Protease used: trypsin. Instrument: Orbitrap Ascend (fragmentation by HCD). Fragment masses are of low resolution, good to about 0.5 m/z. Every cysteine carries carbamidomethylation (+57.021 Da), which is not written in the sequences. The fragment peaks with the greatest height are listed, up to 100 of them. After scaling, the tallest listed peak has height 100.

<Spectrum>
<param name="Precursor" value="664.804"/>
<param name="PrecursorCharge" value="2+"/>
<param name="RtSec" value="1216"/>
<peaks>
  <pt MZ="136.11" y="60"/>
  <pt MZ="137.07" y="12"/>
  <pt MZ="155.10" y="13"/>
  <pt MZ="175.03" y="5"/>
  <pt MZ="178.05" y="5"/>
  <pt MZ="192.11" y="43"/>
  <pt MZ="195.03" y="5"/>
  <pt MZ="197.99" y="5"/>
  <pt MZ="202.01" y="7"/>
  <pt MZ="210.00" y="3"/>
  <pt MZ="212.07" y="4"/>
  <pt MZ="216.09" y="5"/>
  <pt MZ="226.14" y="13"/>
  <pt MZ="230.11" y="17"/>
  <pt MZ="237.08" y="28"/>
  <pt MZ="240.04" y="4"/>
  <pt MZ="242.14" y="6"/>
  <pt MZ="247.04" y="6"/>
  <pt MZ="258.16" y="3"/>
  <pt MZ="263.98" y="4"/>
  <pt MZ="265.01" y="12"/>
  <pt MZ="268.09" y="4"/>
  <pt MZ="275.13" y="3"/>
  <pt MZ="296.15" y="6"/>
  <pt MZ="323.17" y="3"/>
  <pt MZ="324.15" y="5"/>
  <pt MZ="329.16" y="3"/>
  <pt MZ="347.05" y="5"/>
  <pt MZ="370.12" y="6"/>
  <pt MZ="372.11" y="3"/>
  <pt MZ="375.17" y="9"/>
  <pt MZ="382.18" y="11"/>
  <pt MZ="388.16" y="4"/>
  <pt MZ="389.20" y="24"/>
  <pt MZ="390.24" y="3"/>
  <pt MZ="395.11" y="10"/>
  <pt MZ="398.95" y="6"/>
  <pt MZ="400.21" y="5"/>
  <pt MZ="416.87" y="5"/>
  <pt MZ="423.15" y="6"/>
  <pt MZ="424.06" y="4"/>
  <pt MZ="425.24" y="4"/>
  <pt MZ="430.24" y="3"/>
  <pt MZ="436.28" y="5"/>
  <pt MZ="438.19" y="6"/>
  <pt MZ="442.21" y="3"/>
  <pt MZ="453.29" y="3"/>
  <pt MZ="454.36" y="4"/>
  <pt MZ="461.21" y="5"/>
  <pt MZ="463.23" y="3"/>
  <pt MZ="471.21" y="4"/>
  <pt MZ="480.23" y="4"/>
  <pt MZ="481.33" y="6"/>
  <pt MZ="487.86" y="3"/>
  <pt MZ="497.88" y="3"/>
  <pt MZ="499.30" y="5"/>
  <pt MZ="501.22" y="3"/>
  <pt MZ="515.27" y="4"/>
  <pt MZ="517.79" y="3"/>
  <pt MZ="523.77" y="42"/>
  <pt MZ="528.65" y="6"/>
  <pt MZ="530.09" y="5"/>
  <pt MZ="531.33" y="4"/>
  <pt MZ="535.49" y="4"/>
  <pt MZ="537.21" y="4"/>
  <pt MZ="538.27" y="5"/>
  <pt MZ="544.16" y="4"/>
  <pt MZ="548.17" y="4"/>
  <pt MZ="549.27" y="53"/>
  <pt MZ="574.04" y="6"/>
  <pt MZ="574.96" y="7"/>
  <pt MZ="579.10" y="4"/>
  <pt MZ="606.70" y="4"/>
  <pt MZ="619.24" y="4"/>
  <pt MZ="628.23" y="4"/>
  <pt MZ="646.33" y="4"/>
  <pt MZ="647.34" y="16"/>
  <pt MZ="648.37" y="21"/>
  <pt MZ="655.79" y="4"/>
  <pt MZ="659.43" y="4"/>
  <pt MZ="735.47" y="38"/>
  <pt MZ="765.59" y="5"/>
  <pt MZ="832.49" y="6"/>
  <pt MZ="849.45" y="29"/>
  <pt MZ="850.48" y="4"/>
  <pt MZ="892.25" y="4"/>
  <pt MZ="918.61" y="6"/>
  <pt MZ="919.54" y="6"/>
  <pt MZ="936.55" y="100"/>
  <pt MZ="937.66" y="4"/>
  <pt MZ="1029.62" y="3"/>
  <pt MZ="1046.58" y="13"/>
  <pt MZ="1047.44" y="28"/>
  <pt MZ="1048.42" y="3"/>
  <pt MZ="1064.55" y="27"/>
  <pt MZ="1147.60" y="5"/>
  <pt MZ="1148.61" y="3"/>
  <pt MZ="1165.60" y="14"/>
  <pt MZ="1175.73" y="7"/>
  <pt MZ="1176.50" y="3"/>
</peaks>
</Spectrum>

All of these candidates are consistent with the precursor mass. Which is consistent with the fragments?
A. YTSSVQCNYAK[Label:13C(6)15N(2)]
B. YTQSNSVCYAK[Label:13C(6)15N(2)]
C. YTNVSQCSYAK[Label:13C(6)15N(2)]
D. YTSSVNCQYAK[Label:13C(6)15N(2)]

Option: B; peptide: YTQSNSVCYAK[Label:13C(6)15N(2)].

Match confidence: very strong
Assigned peaks: 155.10 (y1) | 226.14 (y2) | 237.08 (a2) | 265.01 (b2) | 375.17 (b3-H2O) | 389.20 (y3) | 390.24 (y3+i) | 463.23 (b4-NH3) | 480.23 (b4) | 523.77 (y9-H2O^2) | 549.27 (y4) | 648.37 (y5) | 735.47 (y6) | 849.45 (y7) | 850.48 (y7+i) | 936.55 (y8) | 937.66 (y8+i) | 1046.58 (y9-H2O) | 1047.44 (y9-NH3) | 1048.42 (y9-NH3+i) | 1064.55 (y9) | 1147.60 (y10-H2O) | 1165.60 (y10)